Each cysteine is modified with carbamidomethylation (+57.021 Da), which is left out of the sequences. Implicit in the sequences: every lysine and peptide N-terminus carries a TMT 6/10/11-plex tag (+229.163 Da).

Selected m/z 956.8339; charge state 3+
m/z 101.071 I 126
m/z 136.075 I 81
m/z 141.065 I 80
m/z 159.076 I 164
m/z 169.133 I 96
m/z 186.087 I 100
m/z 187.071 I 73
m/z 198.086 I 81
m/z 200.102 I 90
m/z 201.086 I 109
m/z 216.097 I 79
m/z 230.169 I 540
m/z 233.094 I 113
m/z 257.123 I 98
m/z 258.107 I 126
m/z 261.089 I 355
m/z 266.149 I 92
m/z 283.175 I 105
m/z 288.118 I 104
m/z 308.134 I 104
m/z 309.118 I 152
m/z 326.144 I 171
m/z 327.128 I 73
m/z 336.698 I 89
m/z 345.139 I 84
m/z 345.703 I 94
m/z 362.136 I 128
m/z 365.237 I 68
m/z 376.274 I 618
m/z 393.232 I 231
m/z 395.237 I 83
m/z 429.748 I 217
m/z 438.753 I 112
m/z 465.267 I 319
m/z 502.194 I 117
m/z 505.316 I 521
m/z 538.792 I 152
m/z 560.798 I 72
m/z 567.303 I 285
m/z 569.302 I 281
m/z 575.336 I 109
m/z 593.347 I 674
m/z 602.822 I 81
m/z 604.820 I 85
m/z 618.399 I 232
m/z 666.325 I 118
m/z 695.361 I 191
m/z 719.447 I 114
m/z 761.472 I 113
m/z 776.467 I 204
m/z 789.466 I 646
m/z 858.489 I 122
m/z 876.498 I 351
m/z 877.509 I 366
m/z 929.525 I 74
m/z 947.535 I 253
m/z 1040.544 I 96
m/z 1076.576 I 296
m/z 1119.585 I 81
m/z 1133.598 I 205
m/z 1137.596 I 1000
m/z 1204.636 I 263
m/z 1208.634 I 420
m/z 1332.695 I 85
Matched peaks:
376.27  y1
505.32  y2
618.40  y3
719.45  y4
776.47  y5
877.51  y6
1040.54  y7
1137.60  y8
569.30  y8 2+
1208.63  y9
604.82  y9 2+
393.23  b1
593.35  b3
789.47  b5
876.50  b6
947.54  b7
1076.58  b8
1133.60  b9
1204.64  b10
1332.70  b11
1119.59  y8-H2O
575.34  b3-H2O
858.49  b6-H2O
929.53  b7-H2O
365.24  a1
761.47  a5
141.07  internal SA-H2O
159.08  internal SA
186.09  internal QG
187.07  internal EG
198.09  internal GGT-H2O
200.10  internal AQ
201.09  internal AE
216.10  internal GGT
233.09  internal PM(diox)-CO
257.12  internal GAQ
258.11  internal AEG
261.09  internal PM(diox)
288.12  internal SAE
345.14  internal SAEG
362.14  internal PM(diox)T
101.07  immonium Q
136.08  immonium Y
230.17  cleaved tag
Best match: YLSPVSAEGAQGGTIAPM(diox)TGTIEK
Conf.: 90%
Not ruled out: none
Modifications: dioxidation on M18; Chemical formula: C119[13C]8H208N28[15N]2O42S; Monoisotopic mass: 2867.4992 Da; Error: -6.7 ppm; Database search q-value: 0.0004; Observed mass: 2867.480 Da

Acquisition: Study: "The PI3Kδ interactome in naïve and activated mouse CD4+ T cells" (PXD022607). Source species: Mus musculus. Experimental condition: material: CD4+ T cell blasts; extract: streptavidin affinity purification; mixed: p110δ-AviTag vs control pull-down, unstimulated vs TCR-stimulated. The protease used was trypsin. Instrument: Q Exactive Plus (fragmentation by HCD).